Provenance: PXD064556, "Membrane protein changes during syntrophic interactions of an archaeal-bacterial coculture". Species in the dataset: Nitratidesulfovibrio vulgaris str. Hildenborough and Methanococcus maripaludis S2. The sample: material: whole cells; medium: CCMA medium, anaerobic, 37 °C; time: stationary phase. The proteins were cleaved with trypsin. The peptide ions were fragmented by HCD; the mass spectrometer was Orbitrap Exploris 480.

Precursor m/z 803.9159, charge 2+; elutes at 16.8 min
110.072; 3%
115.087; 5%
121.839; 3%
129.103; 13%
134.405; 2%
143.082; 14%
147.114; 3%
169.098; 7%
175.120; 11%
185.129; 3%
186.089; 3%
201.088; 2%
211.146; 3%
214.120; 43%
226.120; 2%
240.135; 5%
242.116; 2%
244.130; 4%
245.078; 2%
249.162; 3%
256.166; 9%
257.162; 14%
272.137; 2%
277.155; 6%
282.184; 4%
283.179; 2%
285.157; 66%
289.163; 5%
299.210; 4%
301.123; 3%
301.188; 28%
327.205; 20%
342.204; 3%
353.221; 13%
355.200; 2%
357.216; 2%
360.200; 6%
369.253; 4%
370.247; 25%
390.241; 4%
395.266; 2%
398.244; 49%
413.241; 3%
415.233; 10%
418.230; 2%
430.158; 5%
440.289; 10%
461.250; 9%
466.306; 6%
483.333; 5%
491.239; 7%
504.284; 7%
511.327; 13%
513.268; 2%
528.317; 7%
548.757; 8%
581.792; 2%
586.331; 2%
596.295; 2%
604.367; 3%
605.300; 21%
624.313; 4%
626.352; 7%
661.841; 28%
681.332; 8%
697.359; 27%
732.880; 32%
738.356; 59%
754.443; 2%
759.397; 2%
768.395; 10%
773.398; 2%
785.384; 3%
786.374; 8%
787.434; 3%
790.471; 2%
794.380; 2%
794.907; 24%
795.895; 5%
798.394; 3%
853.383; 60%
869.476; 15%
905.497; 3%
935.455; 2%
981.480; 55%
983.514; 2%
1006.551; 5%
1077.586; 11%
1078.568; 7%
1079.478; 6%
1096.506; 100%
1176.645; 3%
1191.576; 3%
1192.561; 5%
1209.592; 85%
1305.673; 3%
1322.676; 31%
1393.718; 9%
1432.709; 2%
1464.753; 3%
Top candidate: AAAALLDKDGGYTANR (confidence 99%)
Calculated monoisotopic mass: 1605.8111 Da; Precursor mass error: +3.8 ppm; Explained intensity: 80%; Cleavages seen: 15 of 15; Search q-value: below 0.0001; Protein match: MEMO1 family protein DVU_2897 (DVU_2897, Q727F8); Position in protein: 156-171; Observed mass: 1605.817 Da; Residues whose order the peaks leave open: none
Fragment ions: 115.087 = a(2) | 143.082 = b(2) | 175.120 = y(1) | 185.129 = AL internal | 186.089 = AN internal | 214.120 = b(3) | 244.130 = DK internal | 256.166 = AAL internal | 257.162 = a(4) | 272.137 = y(2)-NH3 | 285.157 = b(4) | 289.163 = y(2) | 327.205 = AAAL internal | 342.204 = LLD internal | 357.216 = LDK internal | 360.200 = y(3) | 369.253 = AALL internal | 370.247 = a(5) | 398.244 = b(5) | 413.241 = ALLD internal | 461.250 = y(4) | 483.333 = a(6) | 491.239 = y(9)(2+) | 511.327 = b(6) | 548.757 = y(10)(2+) | 596.295 = y(11)-H2O(2+) | 605.300 = y(11)(2+) | 624.313 = y(5) | 626.352 = b(7) | 661.841 = y(12)(2+) | 681.332 = y(6) | 697.359 = y(13)(2+) | 732.880 = y(14)(2+) | 738.356 = y(7) | 754.443 = b(8) | 759.397 = y(15)-H2O(2+) | 768.395 = y(15)(2+) | 794.907 = p-H2O(2+) | 853.383 = y(8) | 869.476 = b(9) | 981.480 = y(9) | 983.514 = b(11) | 1079.478 = y(10)-NH3 | 1096.506 = y(10) | 1191.576 = y(11)-H2O | 1192.561 = y(11)-NH3 | 1209.592 = y(11) | 1322.676 = y(12) | 1393.718 = y(13) | 1432.709 = b(15) | 1464.753 = y(14)